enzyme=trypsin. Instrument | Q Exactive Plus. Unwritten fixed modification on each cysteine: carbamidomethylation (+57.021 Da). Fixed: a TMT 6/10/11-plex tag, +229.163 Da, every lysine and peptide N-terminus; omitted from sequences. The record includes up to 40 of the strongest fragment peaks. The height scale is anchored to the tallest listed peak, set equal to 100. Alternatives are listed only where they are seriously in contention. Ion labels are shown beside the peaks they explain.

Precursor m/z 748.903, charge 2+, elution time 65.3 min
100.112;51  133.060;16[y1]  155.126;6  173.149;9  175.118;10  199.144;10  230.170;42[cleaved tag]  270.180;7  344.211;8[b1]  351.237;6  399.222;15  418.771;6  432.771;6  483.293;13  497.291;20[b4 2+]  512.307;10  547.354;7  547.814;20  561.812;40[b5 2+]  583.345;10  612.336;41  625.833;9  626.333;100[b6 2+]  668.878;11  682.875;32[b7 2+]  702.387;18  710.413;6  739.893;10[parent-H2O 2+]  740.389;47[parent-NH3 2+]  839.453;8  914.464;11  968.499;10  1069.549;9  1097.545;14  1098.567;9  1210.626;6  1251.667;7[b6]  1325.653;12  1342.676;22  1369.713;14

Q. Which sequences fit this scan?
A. NKYEEEIN, 95%

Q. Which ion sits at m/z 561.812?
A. At m/z 561.812 the ion is b5 2+, which denotes the first 5 residues (NKYEE), charge 2+.

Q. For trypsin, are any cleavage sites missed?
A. 1 altogether: after K2.

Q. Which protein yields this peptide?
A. Keratin 82 (KRT82, F7CJ64), residues 229 to 236; it is shared, with other genes numbering 3.

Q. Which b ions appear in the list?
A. b1, b4, b5, b6 and b7.